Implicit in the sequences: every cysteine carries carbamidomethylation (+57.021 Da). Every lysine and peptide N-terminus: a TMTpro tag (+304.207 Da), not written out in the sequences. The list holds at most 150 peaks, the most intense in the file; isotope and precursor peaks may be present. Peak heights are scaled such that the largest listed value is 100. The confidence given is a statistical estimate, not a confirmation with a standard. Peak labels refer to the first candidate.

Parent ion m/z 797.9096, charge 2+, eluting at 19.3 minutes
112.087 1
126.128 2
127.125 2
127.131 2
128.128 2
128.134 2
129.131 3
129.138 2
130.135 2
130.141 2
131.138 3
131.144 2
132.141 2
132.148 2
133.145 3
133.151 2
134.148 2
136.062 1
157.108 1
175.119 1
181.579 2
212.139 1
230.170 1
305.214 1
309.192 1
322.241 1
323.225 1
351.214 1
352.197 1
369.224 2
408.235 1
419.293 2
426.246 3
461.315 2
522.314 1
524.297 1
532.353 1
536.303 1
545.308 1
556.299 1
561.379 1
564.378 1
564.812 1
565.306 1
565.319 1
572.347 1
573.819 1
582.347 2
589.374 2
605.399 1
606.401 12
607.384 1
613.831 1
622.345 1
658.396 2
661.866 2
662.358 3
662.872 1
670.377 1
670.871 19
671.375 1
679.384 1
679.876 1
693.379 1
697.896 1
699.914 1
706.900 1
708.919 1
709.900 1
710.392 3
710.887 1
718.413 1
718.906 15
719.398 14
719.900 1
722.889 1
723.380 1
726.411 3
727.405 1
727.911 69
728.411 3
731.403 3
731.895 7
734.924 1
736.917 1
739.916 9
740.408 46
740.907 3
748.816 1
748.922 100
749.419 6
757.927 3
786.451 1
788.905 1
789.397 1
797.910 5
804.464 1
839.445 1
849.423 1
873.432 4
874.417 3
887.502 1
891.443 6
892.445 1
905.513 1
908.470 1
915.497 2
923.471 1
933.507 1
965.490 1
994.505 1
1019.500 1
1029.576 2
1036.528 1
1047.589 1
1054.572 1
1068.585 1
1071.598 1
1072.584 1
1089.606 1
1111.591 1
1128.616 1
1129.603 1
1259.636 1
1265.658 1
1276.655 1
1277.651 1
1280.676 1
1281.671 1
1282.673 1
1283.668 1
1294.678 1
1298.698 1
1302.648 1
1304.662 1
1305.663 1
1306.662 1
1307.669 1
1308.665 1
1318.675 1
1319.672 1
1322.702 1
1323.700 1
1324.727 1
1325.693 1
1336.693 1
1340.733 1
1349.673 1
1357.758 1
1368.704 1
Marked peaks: 175.119 [y1 +R] | 369.224 [y3 +PP] | 426.246 [y4 +G] | 582.347 [y5 +R] | 839.445 [y7 +QE] | 461.315 [b1 +R] | 532.353 [b2 +A] | 589.374 [b3 +G] | 157.108 [y1-H2O] | 351.214 [y3-H2O] | 352.197 [y3-NH3] | 408.235 [y4-H2O] | 565.319 [y5-NH3] | 693.379 [y6-H2O] | 908.470 [y8-H3PO4] | 965.490 [y9-H3PO4] | 1036.528 [y10-H3PO4] | 572.347 [b3-NH3] | 658.396 [b4-H3PO4] | 786.451 [b5-H3PO4] | 915.497 [b6-H3PO4] | 1071.598 [b7-H3PO4] | 536.303 [b7-H3PO4(2+)] | 1128.616 [b8-H3PO4] | 564.812 [b8-H3PO4(2+)] | 661.866 [b10-H3PO4(2+)] | 561.379 [a3] | 748.922 [precursor-H3PO4(2+)] | 788.905 [precursor-H2O(2+)] | 789.397 [precursor-NH3(2+)] | 797.910 [precursor(2+)] | 112.087 [immonium R-NH3] | 305.214 [tag ion] | 126.128 [tag reporter] | 127.125 [tag reporter] | 127.131 [tag reporter] | 128.128 [tag reporter] | 128.134 [tag reporter] | 129.131 [tag reporter] | 129.138 [tag reporter] | 130.135 [tag reporter] | 130.141 [tag reporter] | 131.138 [tag reporter] | 131.144 [tag reporter] | 132.141 [tag reporter] | 132.148 [tag reporter] | 133.145 [tag reporter] | 133.151 [tag reporter] | 134.148 [tag reporter] | 749.419 [precursor-H3PO4(2+) iso1]
Candidates:
1) RAGS(ph)QERGPPR (prob. 0.99)
Monoisotopic mass: 1593.8061 Da | Precursor error: -0.9 ppm | Share of listed intensity explained: 39% | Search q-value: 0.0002 | Organism: Mus musculus | Observed mass: 1593.805 Da | Stretches of unproven order: Q5-E6

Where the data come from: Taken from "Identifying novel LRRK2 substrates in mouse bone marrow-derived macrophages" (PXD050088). In terms of species, the sample is from Mus musculus. Recorded for this sample: material: bone marrow-derived macrophages. The peptides come from proteins digested with trypsin. For these measurements the instrument was Orbitrap Eclipse and fragmentation was done by HCD.